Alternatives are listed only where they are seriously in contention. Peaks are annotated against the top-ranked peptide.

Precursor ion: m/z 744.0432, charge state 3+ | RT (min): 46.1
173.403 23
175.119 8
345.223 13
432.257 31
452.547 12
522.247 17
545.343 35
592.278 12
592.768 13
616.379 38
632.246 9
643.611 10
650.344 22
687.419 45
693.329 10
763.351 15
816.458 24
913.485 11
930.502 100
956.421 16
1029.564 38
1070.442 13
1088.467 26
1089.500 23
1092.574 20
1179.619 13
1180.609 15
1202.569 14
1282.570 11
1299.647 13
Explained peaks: y1 +R = 175.119; y3 +AV = 345.223; y4 +S = 432.257; y5 +L = 545.343; y6 +A = 616.379; y7 +A = 687.419; y8 +E = 816.458; y9 +N = 930.502; y10 +V = 1029.564; b12 = 1088.467; y9-17 = 913.485; b11-18 = 956.421; b12-18 = 1070.442
Peptide call: GTPGM[+15.9949]SGADLANLVNEAALSAVR
Conf.: 90%
Could also be: none in contention
Calculated mass: 2229.1059 Da; Mass error: +0.8 ppm; Explained intensity: 61%; Cleavages seen: 10 of 22; Protein: ATP-dependent zinc metalloprotease FtsH (ftsH1, A0A0D8FZ00); Residues: 396-418; Organism: Ferrimicrobium acidiphilum; Precursor neutral mass: 2229.108 Da

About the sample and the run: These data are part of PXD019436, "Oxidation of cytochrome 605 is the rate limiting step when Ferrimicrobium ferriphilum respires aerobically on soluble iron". The sample comes from Ferrimicrobium acidiphilum DSM 19497. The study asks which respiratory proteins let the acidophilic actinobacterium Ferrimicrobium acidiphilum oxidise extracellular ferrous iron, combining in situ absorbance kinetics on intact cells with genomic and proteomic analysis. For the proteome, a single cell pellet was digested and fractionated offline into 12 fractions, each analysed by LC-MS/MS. Sample conditions: strain: DSM 19497; material: cells. Peptides were produced with trypsin as the protease. Run on Orbitrap Fusion, fragmented with HCD.